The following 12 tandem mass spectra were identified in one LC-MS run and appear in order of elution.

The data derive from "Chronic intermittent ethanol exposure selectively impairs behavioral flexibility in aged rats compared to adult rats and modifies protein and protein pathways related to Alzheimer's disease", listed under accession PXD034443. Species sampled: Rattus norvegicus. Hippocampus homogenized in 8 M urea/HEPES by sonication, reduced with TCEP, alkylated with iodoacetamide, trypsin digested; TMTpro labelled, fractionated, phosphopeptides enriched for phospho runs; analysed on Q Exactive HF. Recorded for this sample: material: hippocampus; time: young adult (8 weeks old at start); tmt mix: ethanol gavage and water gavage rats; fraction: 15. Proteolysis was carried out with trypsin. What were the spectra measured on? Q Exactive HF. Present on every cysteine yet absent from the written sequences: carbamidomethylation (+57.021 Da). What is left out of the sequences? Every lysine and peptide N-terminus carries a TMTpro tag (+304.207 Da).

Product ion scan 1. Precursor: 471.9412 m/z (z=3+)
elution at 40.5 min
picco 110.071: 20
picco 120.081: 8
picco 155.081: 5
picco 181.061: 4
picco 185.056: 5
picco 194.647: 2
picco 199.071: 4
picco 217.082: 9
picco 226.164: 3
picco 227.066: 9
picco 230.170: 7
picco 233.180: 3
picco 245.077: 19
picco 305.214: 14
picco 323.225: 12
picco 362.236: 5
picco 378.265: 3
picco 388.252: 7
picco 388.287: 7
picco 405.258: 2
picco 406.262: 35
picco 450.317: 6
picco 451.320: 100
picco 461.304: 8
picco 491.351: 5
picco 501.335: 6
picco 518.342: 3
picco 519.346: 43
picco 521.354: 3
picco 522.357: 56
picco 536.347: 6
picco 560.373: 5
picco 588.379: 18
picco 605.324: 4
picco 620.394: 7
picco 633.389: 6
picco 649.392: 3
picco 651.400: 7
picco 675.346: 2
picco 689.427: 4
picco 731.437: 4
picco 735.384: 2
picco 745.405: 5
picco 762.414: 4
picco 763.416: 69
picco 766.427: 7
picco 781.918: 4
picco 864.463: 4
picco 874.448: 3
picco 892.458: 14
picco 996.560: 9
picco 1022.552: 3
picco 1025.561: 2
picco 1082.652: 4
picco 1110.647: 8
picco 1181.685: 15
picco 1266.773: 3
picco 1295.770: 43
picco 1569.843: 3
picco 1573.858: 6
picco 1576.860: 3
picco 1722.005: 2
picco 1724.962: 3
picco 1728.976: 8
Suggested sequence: TLEDEAK (confidence 0.99)
Protein: Myosin-9 (Myh9, Q62812)
Annotated peaks:
* 451.320 = y1
* 226.164 = y1 2+
* 522.357 = y2
* 651.400 = y3
* 766.427 = y4
* 406.262 = b1
* 519.346 = b2
* 763.416 = b4
* 892.458 = b5
* 633.389 = y3-H2O
* 501.335 = b2-H2O
* 745.405 = b4-H2O
* 874.448 = b5-H2O
* 378.265 = a1
* 491.351 = a2
* 620.394 = a3
* 864.463 = a5
* 217.082 = int(ED-CO)
* 227.066 = int(ED-H2O)
* 245.077 = int(ED)
* 305.214 = cleaved tag

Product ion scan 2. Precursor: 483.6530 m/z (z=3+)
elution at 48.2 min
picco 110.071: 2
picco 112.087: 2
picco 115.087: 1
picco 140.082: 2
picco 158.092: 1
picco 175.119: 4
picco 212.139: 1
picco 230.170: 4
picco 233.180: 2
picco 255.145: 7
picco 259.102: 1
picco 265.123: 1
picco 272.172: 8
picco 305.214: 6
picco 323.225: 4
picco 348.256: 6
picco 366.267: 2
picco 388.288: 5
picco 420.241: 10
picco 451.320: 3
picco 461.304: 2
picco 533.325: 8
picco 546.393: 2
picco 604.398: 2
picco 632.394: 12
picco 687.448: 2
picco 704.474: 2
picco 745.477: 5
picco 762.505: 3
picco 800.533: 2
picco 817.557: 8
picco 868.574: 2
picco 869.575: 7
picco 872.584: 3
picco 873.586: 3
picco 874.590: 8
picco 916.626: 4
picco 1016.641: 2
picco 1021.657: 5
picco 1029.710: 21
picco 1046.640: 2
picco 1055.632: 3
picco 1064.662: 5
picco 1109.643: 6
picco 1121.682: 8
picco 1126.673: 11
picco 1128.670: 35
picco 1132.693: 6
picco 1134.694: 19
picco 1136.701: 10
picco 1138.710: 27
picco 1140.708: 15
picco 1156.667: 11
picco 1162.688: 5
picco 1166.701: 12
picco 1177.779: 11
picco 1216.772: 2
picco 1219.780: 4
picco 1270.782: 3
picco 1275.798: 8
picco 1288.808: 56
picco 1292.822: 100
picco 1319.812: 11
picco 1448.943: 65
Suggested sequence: DLVLKPR (confidence 0.99)
Annotated peaks:
* 175.119 = y1
* 272.172 = y2
* 704.474 = y3
* 817.557 = y4
* 916.626 = y5
* 1029.710 = y6
* 420.241 = b1
* 533.325 = b2
* 632.394 = b3
* 745.477 = b4
* 1177.779 = b5
* 158.092 = y1-NH3
* 255.145 = y2-NH3
* 687.448 = y3-NH3
* 800.533 = y4-NH3
* 604.398 = a3
* 1448.943 = precursor
* 112.087 = immonium R-NH3
* 305.214 = cleaved tag

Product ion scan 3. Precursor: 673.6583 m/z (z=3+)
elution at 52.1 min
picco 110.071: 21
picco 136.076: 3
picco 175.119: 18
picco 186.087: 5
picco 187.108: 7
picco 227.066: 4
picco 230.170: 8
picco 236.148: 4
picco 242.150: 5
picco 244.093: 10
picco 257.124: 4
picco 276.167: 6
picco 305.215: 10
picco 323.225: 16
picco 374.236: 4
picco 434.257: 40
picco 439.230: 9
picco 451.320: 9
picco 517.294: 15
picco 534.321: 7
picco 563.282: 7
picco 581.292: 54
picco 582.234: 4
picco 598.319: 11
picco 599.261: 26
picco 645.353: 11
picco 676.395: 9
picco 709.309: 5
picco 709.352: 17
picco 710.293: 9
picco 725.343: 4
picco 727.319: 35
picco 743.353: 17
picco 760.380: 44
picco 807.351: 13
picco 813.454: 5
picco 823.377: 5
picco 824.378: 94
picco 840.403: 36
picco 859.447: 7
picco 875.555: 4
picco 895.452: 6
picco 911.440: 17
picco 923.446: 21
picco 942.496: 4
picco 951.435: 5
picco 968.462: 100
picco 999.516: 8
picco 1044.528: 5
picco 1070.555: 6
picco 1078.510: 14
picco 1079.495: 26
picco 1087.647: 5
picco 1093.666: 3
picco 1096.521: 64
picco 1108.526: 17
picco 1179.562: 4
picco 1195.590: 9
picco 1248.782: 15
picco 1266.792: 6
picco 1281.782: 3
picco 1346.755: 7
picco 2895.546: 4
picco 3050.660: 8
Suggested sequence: EM(+15.99)QDVQGALQCYTR (confidence 0.99)
Protein: UDP-N-acetylglucosamine--peptide N-acetylglucosaminyltransferase 110 kDa subunit (Ogt, P56558)
Annotated peaks:
* 175.119 = y1
* 276.167 = y2
* 439.230 = y3
* 599.261 = y4
* 727.319 = y5
* 840.403 = y6
* 911.440 = y7
* 968.462 = y8
* 1096.521 = y9
* 1195.590 = y10
* 434.257 = b1
* 581.292 = b2
* 709.352 = b3
* 824.378 = b4
* 923.446 = b5
* 1108.526 = b7
* 1179.562 = b8
* 582.234 = y4-NH3
* 709.309 = y5-H2O
* 710.293 = y5-NH3
* 823.377 = y6-NH3
* 951.435 = y8-NH3
* 1078.510 = y9-H2O
* 1079.495 = y9-NH3
* 517.294 = b2-CH4SO
* 563.282 = b2-H2O
* 645.353 = b3-CH4SO
* 760.380 = b4-CH4SO
* 807.351 = b4-NH3
* 859.447 = b5-CH4SO
* 1044.528 = b7-CH4SO
* 895.452 = a5
* 186.087 = int(QG)
* 242.150 = int(LQ)
* 244.093 = int(QD)
* 257.124 = int(QGA)
* 136.076 = immonium Y
* 305.215 = cleaved tag

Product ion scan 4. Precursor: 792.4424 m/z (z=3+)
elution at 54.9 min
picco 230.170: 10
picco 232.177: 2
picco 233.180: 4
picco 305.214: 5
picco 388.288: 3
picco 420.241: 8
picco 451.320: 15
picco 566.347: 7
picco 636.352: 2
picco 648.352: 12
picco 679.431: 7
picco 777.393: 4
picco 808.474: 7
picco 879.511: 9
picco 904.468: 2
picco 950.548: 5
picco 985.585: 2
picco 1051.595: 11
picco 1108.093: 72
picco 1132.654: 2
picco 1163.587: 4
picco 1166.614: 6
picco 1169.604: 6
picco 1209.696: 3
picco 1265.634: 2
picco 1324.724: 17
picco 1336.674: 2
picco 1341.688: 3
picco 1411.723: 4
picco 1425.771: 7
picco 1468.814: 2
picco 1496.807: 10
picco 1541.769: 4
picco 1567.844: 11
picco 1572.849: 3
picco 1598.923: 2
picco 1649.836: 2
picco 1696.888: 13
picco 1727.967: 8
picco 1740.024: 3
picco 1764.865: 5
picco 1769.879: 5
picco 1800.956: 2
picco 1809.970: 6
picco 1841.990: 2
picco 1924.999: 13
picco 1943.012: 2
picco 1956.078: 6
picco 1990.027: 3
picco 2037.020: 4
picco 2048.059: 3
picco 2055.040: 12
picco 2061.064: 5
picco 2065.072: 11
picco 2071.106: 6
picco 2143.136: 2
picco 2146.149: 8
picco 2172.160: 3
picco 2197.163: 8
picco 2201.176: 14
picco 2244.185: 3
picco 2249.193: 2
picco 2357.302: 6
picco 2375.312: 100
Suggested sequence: DLDEKDTAAELDK (confidence 0.99)
Annotated peaks:
* 451.320 = y1
* 566.347 = y2
* 679.431 = y3
* 808.474 = y4
* 879.511 = y5
* 950.548 = y6
* 1051.595 = y7
* 1166.614 = y8
* 1598.923 = y9
* 1727.967 = y10
* 1956.078 = y12
* 420.241 = b1
* 648.352 = b3
* 777.393 = b4
* 1209.696 = b5
* 1324.724 = b6
* 1425.771 = b7
* 1496.807 = b8
* 1567.844 = b9
* 1696.888 = b10
* 1809.970 = b11
* 1924.999 = b12
* 1468.814 = a8
* 2375.312 = precursor
* 305.214 = cleaved tag

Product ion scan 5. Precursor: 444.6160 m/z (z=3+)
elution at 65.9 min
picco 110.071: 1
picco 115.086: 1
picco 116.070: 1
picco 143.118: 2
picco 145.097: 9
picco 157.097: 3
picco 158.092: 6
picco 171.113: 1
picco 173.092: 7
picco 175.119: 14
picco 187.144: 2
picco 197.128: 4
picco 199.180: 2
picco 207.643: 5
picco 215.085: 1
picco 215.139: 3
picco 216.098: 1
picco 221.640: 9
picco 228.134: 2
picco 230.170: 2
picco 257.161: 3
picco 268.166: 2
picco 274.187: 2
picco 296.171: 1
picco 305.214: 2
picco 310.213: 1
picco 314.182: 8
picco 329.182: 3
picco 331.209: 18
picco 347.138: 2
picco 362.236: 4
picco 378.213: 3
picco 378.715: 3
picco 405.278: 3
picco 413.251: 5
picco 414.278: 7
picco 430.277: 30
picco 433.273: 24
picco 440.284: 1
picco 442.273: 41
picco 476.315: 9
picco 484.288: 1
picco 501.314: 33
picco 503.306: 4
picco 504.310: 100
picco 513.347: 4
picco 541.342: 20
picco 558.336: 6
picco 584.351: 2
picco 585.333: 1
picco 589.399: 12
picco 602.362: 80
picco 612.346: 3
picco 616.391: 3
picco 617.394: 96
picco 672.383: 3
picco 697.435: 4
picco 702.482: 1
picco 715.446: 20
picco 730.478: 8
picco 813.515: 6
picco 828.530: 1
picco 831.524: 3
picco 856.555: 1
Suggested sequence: GAALITAVGVR (confidence 0.99)
Protein: Hexokinase-1 (Hk1, P05708)
Annotated peaks:
* 175.119 = y1
* 274.187 = y2
* 331.209 = y3
* 430.277 = y4
* 501.314 = y5
* 602.362 = y6
* 715.446 = y7
* 828.530 = y8
* 362.236 = b1
* 433.273 = b2
* 504.310 = b3
* 617.394 = b4
* 730.478 = b5
* 831.524 = b6
* 158.092 = y1-NH3
* 257.161 = y2-NH3
* 314.182 = y3-NH3
* 413.251 = y4-NH3
* 484.288 = y5-NH3
* 584.351 = y6-H2O
* 585.333 = y6-NH3
* 697.435 = y7-H2O
* 813.515 = b6-H2O
* 405.278 = a2
* 476.315 = a3
* 589.399 = a4
* 702.482 = a5
* 143.118 = int(AV-CO)
* 145.097 = int(TA-CO)
* 157.097 = int(VG)
* 171.113 = int(AV)
* 173.092 = int(TA)
* 187.144 = int(IT-CO)
* 197.128 = int(IT-H2O)
* 215.139 = int(IT)
* 228.134 = int(AVG)
* 329.182 = int(TAVG)
* 305.214 = cleaved tag

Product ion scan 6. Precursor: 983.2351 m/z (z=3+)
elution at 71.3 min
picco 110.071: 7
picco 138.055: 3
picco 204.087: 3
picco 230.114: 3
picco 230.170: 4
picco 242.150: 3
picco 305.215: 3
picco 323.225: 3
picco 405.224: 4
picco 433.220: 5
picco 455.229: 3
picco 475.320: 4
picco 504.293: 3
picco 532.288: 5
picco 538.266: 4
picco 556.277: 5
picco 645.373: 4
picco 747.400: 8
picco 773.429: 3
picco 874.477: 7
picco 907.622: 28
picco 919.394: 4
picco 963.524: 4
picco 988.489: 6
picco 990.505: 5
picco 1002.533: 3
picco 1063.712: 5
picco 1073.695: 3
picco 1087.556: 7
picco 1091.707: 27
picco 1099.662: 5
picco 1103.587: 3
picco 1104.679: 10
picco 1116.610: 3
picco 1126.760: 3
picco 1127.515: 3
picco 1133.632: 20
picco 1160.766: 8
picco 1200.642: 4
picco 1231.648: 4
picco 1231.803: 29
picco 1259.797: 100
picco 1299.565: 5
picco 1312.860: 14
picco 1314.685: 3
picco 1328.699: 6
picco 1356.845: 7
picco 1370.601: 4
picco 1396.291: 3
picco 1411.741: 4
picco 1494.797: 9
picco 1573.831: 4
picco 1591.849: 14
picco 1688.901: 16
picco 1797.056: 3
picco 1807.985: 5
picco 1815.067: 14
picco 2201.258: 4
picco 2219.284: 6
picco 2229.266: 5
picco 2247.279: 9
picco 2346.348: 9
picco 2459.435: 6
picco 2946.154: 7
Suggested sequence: GIKPSPAPPPYTPPTHVLQTQI (confidence 0.90)
Protein: Copine-8 (Cpne8, B5DEX3)
Annotated peaks:
* 1133.632 = y10
* 1494.797 = y13
* 1591.849 = y14
* 1688.901 = y15
* 475.320 = b2
* 907.622 = b3
* 1091.707 = b5
* 1259.797 = b7
* 1356.845 = b8
* 1815.067 = b12
* 2247.279 = b16
* 2346.348 = b17
* 2459.435 = b18
* 242.150 = y2-H2O
* 1116.610 = y10-NH3
* 1573.831 = y14-H2O
* 1073.695 = b5-H2O
* 1797.056 = b12-H2O
* 2229.266 = b16-H2O
* 1063.712 = a5
* 1231.803 = a7
* 2219.284 = a16
* 230.114 = int(QT)
* 433.220 = int(PPTH)
* 455.229 = int(PPPY)
* 532.288 = int(PPTHV)
* 556.277 = int(PPPYT)
* 645.373 = int(PPTHVL)
* 110.071 = immonium H
* 305.215 = cleaved tag

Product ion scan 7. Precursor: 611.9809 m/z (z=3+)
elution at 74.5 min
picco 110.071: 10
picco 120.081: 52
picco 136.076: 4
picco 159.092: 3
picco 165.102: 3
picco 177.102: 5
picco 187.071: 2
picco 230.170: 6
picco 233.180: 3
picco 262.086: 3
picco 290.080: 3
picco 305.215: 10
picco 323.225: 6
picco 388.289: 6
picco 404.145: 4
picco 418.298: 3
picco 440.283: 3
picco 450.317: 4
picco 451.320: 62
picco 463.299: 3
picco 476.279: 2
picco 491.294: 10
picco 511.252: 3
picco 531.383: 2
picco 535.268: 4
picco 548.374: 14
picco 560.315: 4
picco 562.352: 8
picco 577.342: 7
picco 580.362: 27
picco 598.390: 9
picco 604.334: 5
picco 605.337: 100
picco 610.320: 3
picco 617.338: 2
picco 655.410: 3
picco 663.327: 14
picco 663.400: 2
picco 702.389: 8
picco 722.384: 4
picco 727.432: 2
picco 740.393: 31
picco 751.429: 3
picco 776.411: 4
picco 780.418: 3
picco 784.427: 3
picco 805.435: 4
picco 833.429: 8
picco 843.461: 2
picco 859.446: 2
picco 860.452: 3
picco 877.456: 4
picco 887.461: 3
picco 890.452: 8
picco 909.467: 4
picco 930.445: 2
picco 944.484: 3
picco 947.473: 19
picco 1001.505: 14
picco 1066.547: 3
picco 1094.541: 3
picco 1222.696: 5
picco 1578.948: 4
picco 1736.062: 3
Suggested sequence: WNPMGGFCEK (confidence 0.99)
Protein: Tectonin beta-propeller repeat-containing protein 1 (Tecpr1, Q3ZBA0)
Annotated peaks:
* 451.320 = y1
* 580.362 = y2
* 740.393 = y3
* 887.461 = y4
* 944.484 = y5
* 1001.505 = y6
* 491.294 = b1
* 605.337 = b2
* 702.389 = b3
* 833.429 = b4
* 890.452 = b5
* 947.473 = b6
* 1094.541 = b7
* 562.352 = y2-H2O
* 722.384 = y3-H2O
* 930.445 = b6-NH3
* 463.299 = a1
* 577.342 = a2
* 805.435 = a4
* 1066.547 = a7
* 262.086 = int(CE-CO)
* 290.080 = int(CE)
* 120.081 = immonium F
* 159.092 = immonium W
* 305.215 = cleaved tag
Looks chimeric with: DDQITLDEFK/3 at m/z 611.34, with b2 535.268, y2 598.390, b3 663.327, y3 727.432, b4 776.411, b5 877.456

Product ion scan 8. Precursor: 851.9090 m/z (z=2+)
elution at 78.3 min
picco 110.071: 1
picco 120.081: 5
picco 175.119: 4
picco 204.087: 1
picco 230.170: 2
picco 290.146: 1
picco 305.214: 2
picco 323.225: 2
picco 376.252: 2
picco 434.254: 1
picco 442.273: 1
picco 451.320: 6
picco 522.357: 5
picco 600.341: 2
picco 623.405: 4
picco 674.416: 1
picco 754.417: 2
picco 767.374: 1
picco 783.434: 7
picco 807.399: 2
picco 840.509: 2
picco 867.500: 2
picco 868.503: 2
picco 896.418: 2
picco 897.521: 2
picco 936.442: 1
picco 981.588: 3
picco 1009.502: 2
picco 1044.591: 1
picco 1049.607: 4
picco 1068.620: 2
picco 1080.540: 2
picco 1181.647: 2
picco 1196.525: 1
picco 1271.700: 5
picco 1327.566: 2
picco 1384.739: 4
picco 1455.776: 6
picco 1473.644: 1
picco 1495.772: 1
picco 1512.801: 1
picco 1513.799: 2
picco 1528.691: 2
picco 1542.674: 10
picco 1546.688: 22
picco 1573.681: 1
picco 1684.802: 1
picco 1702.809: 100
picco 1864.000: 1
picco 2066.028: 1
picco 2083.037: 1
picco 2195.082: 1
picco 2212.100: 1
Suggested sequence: AMMEEIAGFEDR (confidence 0.90)
Annotated peaks:
* 175.119 = y1
* 290.146 = y2
* 807.399 = y7
* 936.442 = y8
* 1196.525 = y10
* 1327.566 = y11
* 376.252 = b1
* 767.374 = b4
* 896.418 = b5
* 1009.502 = b6
* 1080.540 = b7
* 1528.691 = b11
* 1702.809 = precursor
* 120.081 = immonium F
* 305.214 = cleaved tag
Looks chimeric with: HTGPGILSMANAGPNTNGSQFFICTAK/4 at m/z 850.69, with y1 451.320, y2 522.357, b3 600.341, y3 623.405, b5 754.417, y4 783.434, b6 867.500

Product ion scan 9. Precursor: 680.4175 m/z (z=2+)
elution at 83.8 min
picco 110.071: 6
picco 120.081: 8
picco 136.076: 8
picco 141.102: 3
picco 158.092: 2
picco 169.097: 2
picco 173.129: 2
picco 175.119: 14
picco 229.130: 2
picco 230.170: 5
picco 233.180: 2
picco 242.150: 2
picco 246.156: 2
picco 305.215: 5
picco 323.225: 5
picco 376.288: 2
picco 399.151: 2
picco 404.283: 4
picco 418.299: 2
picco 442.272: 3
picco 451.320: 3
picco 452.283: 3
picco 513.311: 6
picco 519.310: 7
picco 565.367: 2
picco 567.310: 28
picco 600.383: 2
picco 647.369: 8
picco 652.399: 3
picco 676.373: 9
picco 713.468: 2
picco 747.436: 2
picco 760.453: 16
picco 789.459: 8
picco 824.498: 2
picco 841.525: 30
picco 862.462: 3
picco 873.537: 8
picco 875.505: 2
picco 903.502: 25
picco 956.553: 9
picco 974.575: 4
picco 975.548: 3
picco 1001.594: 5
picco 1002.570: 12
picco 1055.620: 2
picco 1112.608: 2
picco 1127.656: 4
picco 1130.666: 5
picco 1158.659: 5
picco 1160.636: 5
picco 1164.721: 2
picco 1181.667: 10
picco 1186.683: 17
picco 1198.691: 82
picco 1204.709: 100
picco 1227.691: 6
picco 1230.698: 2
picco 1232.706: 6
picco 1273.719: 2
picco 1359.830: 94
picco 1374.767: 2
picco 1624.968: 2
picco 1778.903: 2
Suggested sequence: VDQLLQLAR (confidence 0.99)
Annotated peaks:
* 175.119 = y1
* 246.156 = y2
* 600.383 = y5
* 713.468 = y6
* 841.525 = y7
* 956.553 = y8
* 404.283 = b1
* 519.310 = b2
* 647.369 = b3
* 760.453 = b4
* 873.537 = b5
* 1001.594 = b6
* 158.092 = y1-NH3
* 229.130 = y2-NH3
* 824.498 = y7-NH3
* 376.288 = a1
* 1359.830 = precursor
* 305.215 = cleaved tag

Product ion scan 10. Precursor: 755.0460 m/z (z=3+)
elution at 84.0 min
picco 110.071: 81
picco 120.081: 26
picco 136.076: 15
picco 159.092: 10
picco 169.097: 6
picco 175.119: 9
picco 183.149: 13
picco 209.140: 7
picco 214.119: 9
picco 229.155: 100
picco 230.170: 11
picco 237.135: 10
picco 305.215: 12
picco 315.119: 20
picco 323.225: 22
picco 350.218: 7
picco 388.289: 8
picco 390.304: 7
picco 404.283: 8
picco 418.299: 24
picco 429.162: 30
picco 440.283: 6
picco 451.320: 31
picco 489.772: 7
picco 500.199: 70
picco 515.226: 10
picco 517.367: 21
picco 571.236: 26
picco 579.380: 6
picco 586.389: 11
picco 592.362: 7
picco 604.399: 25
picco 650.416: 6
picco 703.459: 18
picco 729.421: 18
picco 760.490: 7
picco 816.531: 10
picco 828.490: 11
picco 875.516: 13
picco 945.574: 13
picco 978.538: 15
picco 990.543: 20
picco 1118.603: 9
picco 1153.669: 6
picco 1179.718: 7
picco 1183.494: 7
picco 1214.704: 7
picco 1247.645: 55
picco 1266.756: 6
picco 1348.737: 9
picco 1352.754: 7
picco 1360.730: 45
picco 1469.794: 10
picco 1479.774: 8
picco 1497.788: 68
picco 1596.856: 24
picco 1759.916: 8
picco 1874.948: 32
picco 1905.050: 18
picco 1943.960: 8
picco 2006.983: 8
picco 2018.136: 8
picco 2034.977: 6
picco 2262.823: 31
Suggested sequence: IVSVGDDQEIHVYDCPI (confidence 0.99)
Protein: Superkiller complex protein 8 (Skic8, Q4V7A0)
Annotated peaks:
* 229.155 = y2
* 418.299 = b1
* 517.367 = b2
* 604.399 = b3
* 760.490 = b5
* 875.516 = b6
* 990.543 = b7
* 1118.603 = b8
* 1247.645 = b9
* 1360.730 = b10
* 1497.788 = b11
* 1596.856 = b12
* 1759.916 = b13
* 1874.948 = b14
* 2034.977 = b15
* 586.389 = b3-H2O
* 1479.774 = b11-H2O
* 390.304 = a1
* 1469.794 = a11
* 2006.983 = a15
* 209.140 = int(HV-CO)
* 237.135 = int(HV)
* 350.218 = int(IHV)
* 515.226 = int(HVYD)
* 110.071 = immonium H
* 136.076 = immonium Y
* 305.215 = cleaved tag
Looks chimeric with: VWLIEVNGAPACAQK/3 at m/z 755.43, with y1 451.320, y2 579.380, y3 650.416, b4 816.531, b5 945.574, y6 978.538

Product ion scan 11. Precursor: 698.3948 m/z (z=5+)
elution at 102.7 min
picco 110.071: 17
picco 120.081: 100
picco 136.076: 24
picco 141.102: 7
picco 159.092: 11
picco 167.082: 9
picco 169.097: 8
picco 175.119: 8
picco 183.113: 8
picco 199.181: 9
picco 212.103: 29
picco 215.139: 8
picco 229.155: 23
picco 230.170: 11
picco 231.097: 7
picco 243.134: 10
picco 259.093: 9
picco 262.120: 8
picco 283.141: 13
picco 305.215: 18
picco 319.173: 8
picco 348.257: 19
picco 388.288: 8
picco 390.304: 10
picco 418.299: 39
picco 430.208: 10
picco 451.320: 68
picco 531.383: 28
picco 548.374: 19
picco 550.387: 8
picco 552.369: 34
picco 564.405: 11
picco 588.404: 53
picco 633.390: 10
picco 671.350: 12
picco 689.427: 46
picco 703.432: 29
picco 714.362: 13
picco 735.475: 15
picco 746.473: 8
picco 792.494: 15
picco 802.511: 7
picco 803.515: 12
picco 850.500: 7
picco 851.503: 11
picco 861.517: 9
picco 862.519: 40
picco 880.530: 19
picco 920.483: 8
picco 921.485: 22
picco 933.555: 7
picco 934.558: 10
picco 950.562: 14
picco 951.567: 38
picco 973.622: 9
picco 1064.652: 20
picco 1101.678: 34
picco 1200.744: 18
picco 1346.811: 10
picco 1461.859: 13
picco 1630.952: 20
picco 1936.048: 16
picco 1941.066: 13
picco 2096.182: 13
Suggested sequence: IIGFGSALLEEVDPNPANFVGAGIIHTK (confidence 0.90)
Protein: AP-2 complex subunit alpha-2 (Ap2a2, P18484)
Annotated peaks:
* 451.320 = y1
* 552.369 = y2
* 689.427 = y3
* 802.511 = y4
* 1346.811 = y10
* 418.299 = b1
* 531.383 = b2
* 588.404 = b3
* 735.475 = b4
* 792.494 = b5
* 950.562 = b7
* 861.517 = b6-H2O
* 390.304 = a1
* 262.120 = int(GFG)
* 283.141 = int(NPA)
* 430.208 = int(PANF)
* 110.071 = immonium H
* 120.081 = immonium F
* 305.215 = cleaved tag
Looks chimeric with: LGLDFPNLPYLIDGSR/3 at m/z 698.72, with y1 175.119, y3 319.173, b4 703.432, b5 850.500, y8 920.483

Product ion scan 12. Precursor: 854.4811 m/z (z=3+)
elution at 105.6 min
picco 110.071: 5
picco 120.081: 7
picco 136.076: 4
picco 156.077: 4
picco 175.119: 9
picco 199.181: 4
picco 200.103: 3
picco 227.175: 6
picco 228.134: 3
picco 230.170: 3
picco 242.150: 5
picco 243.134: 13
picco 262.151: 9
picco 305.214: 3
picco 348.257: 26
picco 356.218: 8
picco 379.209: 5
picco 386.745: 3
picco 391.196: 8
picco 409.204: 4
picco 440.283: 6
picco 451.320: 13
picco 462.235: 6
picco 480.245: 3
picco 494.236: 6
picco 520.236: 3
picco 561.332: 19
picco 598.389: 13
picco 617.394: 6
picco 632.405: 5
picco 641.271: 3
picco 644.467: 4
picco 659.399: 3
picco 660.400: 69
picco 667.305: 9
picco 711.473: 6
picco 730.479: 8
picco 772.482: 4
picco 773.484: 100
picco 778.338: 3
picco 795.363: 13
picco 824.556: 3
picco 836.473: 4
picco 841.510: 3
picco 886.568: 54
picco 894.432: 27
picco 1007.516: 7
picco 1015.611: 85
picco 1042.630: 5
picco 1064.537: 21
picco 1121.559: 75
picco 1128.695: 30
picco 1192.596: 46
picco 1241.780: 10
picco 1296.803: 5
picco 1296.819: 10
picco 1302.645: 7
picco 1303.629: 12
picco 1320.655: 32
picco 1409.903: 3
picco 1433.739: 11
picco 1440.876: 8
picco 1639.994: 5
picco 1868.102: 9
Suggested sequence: QQVLLELLQAGGIVQFEESR (confidence 0.99)
Annotated peaks:
* 175.119 = y1
* 262.151 = y2
* 391.196 = y3
* 520.236 = y4
* 667.305 = y5
* 795.363 = y6
* 894.432 = y7
* 1007.516 = y8
* 1064.537 = y9
* 1121.559 = y10
* 1192.596 = y11
* 1320.655 = y12
* 1433.739 = y13
* 561.332 = b2
* 660.400 = b3
* 773.484 = b4
* 886.568 = b5
* 1015.611 = b6
* 1128.695 = b7
* 1241.780 = b8
* 1440.876 = b10
* 778.338 = y6-NH3
* 1302.645 = y12-H2O
* 1303.629 = y12-NH3
* 632.405 = a3
* 199.181 = int(LL-CO)
* 200.103 = int(QA)
* 227.175 = int(LL)
* 228.134 = int(QV)
* 242.150 = int(LQ)
* 243.134 = int(LE)
* 356.218 = int(LLE)
* 120.081 = immonium F
* 305.214 = cleaved tag